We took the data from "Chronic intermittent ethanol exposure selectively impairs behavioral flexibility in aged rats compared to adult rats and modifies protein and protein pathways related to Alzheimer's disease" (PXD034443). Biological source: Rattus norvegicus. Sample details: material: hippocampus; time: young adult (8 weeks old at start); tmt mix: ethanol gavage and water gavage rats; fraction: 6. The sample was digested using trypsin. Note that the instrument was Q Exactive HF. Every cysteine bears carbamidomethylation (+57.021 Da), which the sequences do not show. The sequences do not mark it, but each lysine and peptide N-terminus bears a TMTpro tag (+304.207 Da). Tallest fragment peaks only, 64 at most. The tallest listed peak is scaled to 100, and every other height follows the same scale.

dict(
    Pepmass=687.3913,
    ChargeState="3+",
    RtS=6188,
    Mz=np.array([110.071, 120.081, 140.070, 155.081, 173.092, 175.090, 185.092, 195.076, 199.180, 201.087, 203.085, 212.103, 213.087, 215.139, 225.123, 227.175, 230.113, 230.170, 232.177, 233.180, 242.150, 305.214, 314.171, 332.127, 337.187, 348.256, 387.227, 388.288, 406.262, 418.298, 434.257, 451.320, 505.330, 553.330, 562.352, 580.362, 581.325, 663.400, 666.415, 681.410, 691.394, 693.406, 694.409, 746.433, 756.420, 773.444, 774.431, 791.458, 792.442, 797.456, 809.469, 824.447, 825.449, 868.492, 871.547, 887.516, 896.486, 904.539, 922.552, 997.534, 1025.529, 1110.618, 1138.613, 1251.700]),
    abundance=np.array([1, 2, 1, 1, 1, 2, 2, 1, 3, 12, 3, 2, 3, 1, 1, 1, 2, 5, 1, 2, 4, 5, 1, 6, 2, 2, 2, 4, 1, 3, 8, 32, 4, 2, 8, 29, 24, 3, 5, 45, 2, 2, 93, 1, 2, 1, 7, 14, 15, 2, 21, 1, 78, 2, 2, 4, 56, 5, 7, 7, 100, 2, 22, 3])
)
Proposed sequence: EFIMAELLQTEK - tentative; EFIMAELIQTEK - tentative
Observed mass: 2059.152 Da
Matched peaks, assuming the first: F immonium (120.081), int AE-CO (173.092), int MA-CO (175.090), int LL-CO (199.180), int AE (201.087), int MA (203.085), int QT-H2O (212.103), int LL (227.175), int QT (230.113), int LQ (242.150), intact tag (305.214), int AEL (314.171), int MAE (332.127), a1 (406.262), b1 (434.257), y1 (451.320), a2 (553.330), y2-H2O (562.352), y2 (580.362), b2 (581.325), y3-H2O (663.400), a3 (666.415), y3 (681.410), b3 (694.409), y4-H2O (791.458), y4-NH3 (792.442), a4 (797.456), y4 (809.469), b4 (825.449), a5 (868.492), b5 (896.486), y5-H2O (904.539), y5 (922.552), a6 (997.534), b6 (1025.529), a7 (1110.618), b7 (1138.613), b8 (1251.700)